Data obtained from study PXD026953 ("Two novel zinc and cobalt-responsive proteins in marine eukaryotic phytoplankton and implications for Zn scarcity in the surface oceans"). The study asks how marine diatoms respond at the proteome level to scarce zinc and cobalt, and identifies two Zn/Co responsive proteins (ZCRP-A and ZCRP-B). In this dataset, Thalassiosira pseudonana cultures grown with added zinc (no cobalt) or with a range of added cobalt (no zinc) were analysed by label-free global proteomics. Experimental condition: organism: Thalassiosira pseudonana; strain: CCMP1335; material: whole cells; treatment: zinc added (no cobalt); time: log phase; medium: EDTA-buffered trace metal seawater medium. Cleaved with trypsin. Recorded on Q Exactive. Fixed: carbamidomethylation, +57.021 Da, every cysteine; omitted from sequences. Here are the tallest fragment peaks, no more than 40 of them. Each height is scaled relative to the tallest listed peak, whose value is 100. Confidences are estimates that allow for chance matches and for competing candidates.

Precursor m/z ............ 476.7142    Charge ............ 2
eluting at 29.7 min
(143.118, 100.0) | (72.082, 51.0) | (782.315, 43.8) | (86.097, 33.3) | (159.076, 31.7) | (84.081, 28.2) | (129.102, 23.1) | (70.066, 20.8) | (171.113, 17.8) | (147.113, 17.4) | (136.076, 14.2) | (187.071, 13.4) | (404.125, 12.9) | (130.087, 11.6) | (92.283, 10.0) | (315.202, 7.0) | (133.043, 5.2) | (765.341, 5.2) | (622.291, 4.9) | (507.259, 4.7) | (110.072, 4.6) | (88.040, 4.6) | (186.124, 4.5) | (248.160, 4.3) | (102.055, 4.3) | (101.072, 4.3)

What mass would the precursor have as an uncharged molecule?
Evaluating 2 × (m/z − 1.00728) gives 951.414 Da.

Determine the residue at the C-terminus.
That is lysine (K).

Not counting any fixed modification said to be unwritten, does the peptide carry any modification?
No modifications to list.

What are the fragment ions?
72.082 [V immonium], 84.081 [K-NH3 immonium], 88.040 [D immonium], 101.072 [Q immonium], 129.102 [y1-H2O], 130.087 [y1-NH3], 133.043 [C(cam) immonium], 143.118 [a2], 147.113 [y1], 171.113 [b2], 248.160 [y2], 404.125 [internal CDQ], 507.259 [y4], 622.291 [y5], 782.315 [y6]

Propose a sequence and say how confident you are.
{"AVCDQMTK": "very high"}

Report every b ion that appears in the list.
b2.

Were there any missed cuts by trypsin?
Missed cleavages: none.